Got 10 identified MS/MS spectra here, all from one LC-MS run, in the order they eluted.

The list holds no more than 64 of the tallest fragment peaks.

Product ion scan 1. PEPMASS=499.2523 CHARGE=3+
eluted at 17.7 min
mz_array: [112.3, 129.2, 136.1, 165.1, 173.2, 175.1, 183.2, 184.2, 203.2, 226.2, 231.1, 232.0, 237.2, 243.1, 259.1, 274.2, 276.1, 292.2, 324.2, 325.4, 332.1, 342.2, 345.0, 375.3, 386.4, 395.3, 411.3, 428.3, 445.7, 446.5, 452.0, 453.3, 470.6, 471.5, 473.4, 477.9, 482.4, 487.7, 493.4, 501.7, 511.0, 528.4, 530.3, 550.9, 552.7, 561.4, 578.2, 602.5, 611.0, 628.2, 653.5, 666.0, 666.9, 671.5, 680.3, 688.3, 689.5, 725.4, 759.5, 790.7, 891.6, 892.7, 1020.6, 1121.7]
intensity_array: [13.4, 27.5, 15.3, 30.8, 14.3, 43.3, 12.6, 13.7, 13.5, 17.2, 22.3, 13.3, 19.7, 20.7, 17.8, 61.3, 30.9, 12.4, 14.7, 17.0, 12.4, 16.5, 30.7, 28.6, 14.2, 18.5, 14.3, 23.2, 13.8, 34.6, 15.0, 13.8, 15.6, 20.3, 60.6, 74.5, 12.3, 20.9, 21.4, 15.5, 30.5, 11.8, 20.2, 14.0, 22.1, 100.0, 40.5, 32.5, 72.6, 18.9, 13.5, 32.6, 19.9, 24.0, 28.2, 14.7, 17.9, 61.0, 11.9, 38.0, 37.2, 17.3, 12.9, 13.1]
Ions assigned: y1 175.1, y4 473.4, y5 602.5, y6 689.5, y7 790.7, y8 891.6, y8++ 446.5, y9 1020.6, y9++ 511.0, y10 1121.7, y10++ 561.4, y11++ 611.0, b2 276.1, b3 375.3, b6-H2O++ or y6++ 345.0, precursor-H2O+++ 493.4, y8 13C 892.7
Candidate: M[Oxidation]QVTETTSEGLKR
Assignment confidence: high, 99%
Taxon: Methylorubrum extorquens

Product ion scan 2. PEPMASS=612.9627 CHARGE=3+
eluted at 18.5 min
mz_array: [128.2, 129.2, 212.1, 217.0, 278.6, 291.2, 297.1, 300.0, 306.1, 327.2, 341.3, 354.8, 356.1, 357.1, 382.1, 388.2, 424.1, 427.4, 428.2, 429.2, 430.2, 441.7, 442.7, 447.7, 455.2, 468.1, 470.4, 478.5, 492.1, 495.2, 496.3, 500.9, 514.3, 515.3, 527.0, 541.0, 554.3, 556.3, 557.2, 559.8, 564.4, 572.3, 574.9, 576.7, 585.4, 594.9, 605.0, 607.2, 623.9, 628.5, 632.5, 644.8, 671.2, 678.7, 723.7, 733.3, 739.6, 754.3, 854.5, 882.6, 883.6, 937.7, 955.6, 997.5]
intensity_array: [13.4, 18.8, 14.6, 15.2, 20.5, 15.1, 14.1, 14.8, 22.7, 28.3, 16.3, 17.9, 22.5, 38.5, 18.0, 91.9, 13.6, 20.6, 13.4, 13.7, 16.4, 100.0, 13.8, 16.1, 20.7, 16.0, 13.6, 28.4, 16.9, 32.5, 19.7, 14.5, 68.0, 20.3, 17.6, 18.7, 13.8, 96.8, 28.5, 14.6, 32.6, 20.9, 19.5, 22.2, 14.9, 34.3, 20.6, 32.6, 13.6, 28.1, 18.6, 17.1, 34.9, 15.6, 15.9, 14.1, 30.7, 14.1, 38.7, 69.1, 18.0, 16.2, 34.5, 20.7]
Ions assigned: y3 291.2, y4 388.2, y6 556.3, y7 671.2, y9 882.6, y9++ 441.7, b5 514.3, b7 739.6, b8 854.5, b9 955.6, b9++ 478.5, b10++ 527.0, y1-H2O 129.2, b12-H2O++ 632.5, precursor-H2O+++ 607.2, b5 13C 515.3, y6 13C 557.2, y9 13C 883.6
Candidate: KGVNDPQDTPNDPAPSGK
Assignment confidence: high, 99%
Taxon: Methylorubrum extorquens

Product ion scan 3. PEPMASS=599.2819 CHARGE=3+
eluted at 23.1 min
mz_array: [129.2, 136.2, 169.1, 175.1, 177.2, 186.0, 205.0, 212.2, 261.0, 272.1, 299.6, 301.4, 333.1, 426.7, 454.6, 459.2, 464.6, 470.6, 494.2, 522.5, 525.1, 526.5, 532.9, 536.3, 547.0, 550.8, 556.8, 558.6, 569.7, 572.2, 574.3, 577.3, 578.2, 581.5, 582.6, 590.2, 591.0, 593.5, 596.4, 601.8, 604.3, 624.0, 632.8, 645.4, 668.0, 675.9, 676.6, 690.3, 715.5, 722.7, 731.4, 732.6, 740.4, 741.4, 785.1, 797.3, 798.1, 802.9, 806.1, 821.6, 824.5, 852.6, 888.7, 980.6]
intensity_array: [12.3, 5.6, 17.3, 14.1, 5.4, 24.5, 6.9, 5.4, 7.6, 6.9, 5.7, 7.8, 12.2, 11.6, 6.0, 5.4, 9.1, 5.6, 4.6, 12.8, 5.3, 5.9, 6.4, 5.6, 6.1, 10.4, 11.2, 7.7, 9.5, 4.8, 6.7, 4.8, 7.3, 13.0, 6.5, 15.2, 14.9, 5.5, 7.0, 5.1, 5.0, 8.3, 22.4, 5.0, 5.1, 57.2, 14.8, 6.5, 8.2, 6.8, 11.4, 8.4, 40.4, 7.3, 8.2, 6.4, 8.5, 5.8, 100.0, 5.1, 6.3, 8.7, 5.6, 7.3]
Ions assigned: y1 175.1, y8++ 532.9, y11++ 632.8, y12++ 675.9, y13++ 740.4, y14++ 806.1, b2 186.0, b6 590.2, y13-H2O++ 731.4, b2-NH3 169.1
Candidate: GQMESGAAHYQTFGRR
Assignment confidence: high, 99%

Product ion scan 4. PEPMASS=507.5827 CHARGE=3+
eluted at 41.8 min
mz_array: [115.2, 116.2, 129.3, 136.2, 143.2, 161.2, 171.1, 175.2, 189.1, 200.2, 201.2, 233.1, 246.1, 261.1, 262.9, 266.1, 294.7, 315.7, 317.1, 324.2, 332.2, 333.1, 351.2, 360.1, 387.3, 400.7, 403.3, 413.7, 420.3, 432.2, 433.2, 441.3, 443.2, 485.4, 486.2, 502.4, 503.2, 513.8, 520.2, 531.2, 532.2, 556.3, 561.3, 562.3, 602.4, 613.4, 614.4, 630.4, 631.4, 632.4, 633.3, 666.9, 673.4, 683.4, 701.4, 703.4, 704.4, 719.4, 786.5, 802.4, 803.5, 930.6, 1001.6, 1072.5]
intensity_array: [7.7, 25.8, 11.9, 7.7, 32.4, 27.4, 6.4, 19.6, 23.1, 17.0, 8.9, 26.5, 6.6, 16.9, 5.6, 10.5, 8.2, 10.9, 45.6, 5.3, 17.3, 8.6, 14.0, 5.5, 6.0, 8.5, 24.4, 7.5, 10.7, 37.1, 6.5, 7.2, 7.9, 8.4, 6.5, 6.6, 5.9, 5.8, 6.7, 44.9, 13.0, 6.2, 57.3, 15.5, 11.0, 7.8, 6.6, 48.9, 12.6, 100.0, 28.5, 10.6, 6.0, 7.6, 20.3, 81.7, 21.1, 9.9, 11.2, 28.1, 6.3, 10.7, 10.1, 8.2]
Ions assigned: y1 175.2, y2 246.1, y3 317.1, y4 432.2, y5 561.3, y6 632.4, y7 703.4, y8 802.4, y9 930.6, y10 1001.6, y11 1072.5, y13++ 666.9, b2 189.1, b5 520.2, b7 719.4, b2-H2O 171.1, b7-H2O++ 351.2, b8-H2O++ 400.7, a2 161.2, imm(Y) 136.2, y4 13C 433.2, y5 13C 562.3, y6 13C 633.3, y7 13C 704.4, y8 13C 803.5
Candidate: STPYAAQVAAEDAAR
Assignment confidence: high, 99%
Taxon: Methylorubrum extorquens

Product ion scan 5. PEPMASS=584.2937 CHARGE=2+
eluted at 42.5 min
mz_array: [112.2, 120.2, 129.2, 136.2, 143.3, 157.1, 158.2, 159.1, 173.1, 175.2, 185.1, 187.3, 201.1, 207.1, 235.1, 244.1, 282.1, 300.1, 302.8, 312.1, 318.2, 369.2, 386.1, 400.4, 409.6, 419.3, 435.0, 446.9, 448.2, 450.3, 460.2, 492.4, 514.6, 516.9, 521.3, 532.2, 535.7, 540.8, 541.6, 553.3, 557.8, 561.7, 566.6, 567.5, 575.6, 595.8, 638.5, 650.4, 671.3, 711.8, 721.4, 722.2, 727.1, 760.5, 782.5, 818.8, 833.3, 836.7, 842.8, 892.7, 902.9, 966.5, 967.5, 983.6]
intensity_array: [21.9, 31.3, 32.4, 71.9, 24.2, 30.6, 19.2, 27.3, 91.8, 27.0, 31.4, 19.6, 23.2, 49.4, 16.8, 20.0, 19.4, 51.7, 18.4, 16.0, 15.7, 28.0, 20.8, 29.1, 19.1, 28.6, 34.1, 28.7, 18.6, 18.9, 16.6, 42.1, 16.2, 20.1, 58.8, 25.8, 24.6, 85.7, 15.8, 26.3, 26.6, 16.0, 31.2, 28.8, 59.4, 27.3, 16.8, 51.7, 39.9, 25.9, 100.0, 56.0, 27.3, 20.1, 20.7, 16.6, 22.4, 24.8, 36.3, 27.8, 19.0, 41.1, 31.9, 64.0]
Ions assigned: y1 175.2, y3 450.3, y4 521.3, y5 650.4, y6 721.4, y7++ 435.0, y8 983.6, y8++ 492.4, y9++ 540.8, b2 185.1, b3 300.1, b3-H2O 282.1, a2 157.1, a4 419.3, precursor-H2O++ 575.6, imm(F) 120.2
Candidate: SPDFAEAFKR
Assignment confidence: high, 99%
Taxon: Methylorubrum extorquens

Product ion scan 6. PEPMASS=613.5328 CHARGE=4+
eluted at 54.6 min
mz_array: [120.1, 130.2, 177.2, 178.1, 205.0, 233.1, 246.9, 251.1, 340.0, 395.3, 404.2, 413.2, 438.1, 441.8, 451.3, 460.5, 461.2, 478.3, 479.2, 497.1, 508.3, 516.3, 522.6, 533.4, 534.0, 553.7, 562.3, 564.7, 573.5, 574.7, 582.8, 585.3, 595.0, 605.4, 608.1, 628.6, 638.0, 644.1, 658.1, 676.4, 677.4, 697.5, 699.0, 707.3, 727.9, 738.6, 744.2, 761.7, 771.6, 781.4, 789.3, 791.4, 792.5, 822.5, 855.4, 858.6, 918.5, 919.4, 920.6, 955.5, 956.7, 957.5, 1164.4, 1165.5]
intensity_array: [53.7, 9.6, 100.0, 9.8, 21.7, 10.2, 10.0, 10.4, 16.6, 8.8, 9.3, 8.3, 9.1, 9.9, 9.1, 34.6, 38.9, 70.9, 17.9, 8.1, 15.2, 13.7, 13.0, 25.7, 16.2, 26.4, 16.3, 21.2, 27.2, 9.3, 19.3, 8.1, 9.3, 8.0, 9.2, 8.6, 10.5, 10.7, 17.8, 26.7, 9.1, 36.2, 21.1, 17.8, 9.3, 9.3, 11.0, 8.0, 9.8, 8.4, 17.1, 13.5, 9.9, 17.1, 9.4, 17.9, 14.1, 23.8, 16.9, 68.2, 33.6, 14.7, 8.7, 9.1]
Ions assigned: y5 658.1, y7 858.6, y8 955.5, y8++ 478.3, y12++ 707.3, b2 205.0, a2 177.2, imm(F) 120.1, y8 13C 956.7
Candidate: GFMTTIHSYTNDQPSLDQMHK
Assignment confidence: fairly high, 90%

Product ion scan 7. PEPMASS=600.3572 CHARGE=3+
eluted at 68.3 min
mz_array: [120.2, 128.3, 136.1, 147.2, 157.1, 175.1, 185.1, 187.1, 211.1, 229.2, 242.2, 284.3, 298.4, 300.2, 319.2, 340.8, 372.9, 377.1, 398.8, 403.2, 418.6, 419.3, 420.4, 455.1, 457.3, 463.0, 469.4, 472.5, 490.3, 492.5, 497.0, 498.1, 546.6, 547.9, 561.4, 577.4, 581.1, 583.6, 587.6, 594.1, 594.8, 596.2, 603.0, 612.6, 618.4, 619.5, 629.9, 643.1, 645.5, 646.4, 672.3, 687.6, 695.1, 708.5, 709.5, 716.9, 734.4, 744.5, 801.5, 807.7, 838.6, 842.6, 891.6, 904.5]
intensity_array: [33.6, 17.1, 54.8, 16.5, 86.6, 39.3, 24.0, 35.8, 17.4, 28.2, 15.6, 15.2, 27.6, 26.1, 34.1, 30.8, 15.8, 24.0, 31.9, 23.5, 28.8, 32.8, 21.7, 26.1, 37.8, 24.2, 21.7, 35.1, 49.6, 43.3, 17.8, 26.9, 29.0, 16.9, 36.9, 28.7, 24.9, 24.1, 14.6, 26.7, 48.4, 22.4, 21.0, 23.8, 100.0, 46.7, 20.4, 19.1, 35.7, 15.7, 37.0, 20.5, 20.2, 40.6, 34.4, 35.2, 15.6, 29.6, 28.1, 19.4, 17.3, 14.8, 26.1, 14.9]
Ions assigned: y1 175.1, y3 403.2, y5 645.5, y6 744.5, y6++ 372.9, y7 891.6, y8++ 497.0, y9++ 546.6, y10++ 603.0, y12+++ 472.5, b6 708.5, b7 807.7, b8++ 455.1, y1-H2O 157.1, b5-H2O 577.4, a2 242.2, imm(F) 120.2, y5 13C 646.4
Candidate: LRDIPIVTFVNKLDR
Assignment confidence: high, 99%
Taxon: Methylorubrum extorquens

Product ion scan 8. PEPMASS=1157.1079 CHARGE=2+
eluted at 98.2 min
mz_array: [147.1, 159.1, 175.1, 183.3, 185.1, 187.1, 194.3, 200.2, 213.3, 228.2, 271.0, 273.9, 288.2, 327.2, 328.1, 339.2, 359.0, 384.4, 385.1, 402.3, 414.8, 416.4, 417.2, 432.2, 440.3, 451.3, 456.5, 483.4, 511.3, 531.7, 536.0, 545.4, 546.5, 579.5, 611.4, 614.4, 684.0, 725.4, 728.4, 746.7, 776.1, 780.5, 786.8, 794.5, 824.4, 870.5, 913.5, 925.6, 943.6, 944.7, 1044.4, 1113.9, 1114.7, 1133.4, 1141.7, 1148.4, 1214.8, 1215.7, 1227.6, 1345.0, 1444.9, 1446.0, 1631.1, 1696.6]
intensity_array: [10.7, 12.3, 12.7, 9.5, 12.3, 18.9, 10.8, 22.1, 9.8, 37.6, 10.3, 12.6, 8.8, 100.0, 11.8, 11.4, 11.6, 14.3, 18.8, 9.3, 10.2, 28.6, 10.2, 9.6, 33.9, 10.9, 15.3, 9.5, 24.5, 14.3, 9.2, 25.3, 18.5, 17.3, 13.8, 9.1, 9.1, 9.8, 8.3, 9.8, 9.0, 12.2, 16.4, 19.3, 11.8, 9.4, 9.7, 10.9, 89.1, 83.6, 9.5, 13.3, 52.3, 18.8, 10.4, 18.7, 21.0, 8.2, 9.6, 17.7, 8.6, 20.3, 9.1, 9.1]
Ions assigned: y1 175.1, y2 288.2, y4 416.4, y5 545.4, y9 943.6, y12 1214.8, y14 1444.9, y15 1631.1, b2 228.2, b3 327.2, b4 440.3, b5 511.3, y9-H2O 925.6, a2 200.2, a5 483.4, precursor-H2O++ 1148.4, imm(W) 159.1, y12 13C 1215.7
Candidate: NLVLAGDWTETGLPSTIEGAIR
Assignment confidence: high, 99%

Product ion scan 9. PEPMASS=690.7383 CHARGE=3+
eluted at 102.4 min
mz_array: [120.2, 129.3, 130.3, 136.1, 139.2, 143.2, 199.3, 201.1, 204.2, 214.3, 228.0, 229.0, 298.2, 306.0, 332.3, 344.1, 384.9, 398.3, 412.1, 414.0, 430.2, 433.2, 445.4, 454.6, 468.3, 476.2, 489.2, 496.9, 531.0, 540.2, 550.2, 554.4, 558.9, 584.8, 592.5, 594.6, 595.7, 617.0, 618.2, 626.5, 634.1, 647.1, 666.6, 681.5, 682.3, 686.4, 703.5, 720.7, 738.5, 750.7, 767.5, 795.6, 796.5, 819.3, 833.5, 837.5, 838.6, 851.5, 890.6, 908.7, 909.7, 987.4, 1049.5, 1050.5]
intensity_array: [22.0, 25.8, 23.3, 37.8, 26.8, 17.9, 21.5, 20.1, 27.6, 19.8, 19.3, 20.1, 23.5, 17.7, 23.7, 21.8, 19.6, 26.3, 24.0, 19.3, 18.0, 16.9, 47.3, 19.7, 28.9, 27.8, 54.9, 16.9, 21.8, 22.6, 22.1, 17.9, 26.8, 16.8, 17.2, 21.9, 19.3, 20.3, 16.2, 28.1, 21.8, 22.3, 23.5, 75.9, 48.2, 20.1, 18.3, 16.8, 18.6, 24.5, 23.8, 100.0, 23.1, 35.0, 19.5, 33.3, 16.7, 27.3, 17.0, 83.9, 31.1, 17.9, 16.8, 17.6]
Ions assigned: y2 204.2, y3 332.3, y4 445.4, y5 592.5, y7 819.3, y9 1049.5, b7 795.6, b7++ 398.3, b8 908.7, b11++ 626.5, b8-H2O 890.6, imm(F) 120.2, b7 13C 796.5, b8 13C 909.7
Candidate: LRAIDLLILDDVQFIQGK
Assignment confidence: high, 99%
Taxon: Methylorubrum extorquens

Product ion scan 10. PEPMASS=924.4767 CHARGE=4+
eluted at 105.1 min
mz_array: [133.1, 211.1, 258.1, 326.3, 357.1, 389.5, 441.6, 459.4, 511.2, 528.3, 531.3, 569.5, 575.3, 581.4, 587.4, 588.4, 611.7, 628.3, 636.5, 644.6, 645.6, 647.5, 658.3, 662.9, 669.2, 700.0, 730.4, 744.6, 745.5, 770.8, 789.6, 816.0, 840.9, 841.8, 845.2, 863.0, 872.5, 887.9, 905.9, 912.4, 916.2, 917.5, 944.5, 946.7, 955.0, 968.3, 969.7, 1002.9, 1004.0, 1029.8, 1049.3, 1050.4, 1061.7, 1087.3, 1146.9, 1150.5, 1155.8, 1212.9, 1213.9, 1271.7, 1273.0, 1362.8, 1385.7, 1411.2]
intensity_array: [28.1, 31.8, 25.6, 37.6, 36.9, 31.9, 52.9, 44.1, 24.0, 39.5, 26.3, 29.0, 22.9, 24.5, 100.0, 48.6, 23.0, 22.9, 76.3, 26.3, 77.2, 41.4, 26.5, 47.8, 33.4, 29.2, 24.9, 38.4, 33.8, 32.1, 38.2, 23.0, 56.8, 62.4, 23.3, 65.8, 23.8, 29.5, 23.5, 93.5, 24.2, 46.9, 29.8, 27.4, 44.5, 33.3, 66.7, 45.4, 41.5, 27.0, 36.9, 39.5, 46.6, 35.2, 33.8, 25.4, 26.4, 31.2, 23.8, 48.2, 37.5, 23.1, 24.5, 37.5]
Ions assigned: y4 459.4, y5 645.6, y6 744.6, y8 946.7, y9 1061.7, y9++ 531.3, y11 1271.7, y11++ 636.5, y12 1385.7, b6 587.4, b7 658.3, b13++ 647.5, b18++ 912.4, b23++ 1212.9, b26+++ 917.5, y2-NH3 258.1, b6-H2O 569.5, a14 1362.8, b22++ or y32+++ 1155.8, b6 13C 588.4
Candidate: VMEAVGAGIKEHAPDAFVIC[Carbamidomethyl]ITNPLDAMVWALQK
Assignment confidence: fairly high, 90%
Taxon: Methylorubrum extorquens

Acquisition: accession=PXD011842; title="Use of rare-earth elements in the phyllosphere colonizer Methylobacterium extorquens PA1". The sample analysed here came from Methylorubrum extorquens PA1. The study examines how rare-earth elements such as La3+ regulate methanol dehydrogenases and other proteins in the phyllosphere bacterium Methylobacterium extorquens PA1. Proteomes of bacteria recovered from Arabidopsis thaliana leaves (in planta) were compared with those of bacteria grown on plates, and La3+-regulated proteins were identified in defined media. Digestion protease: trypsin. Fragment spectra were generated by HCD and measured on Orbitrap Fusion. Fragment tolerance: 0.5 m/z.